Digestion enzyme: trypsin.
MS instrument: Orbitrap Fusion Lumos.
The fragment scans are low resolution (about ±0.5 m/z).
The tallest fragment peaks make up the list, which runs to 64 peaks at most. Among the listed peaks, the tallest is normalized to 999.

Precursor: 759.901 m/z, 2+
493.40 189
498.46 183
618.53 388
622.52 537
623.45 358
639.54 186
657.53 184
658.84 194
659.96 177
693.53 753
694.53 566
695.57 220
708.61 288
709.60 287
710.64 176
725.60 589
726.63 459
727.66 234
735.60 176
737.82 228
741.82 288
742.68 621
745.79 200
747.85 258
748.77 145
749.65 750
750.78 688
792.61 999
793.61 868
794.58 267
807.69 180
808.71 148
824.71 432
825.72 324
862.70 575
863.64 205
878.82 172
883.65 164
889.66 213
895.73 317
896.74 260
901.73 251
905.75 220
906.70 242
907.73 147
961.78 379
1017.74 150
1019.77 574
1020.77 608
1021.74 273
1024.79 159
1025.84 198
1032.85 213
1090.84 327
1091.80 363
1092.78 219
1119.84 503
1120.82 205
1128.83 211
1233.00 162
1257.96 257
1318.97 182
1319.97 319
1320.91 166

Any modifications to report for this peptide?
No, none.

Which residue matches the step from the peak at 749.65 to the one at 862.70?
They sit 113.05 apart, and that matches leucine or isoleucine (L/I) (residue mass 113.08).

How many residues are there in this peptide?
Residue count: 14.

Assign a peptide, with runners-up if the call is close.
NATISAVLMNLESR (very strong)

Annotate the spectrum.
y5 at 618.53; y6 at 749.65; y7 at 862.70; y8 at 961.78; y9 at 1032.85; y10 at 1119.84; y11 at 1233.00; b7 at 657.53; b9 at 901.73; b11 at 1128.83; b12 at 1257.96; b7-H2O at 639.54; b9-H2O at 883.65; y7 M+1 at 863.64; y10 M+1 at 1120.82

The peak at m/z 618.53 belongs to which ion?
Identity of m/z 618.53: y5 - the last 5 residues (NLESR), charge 1+.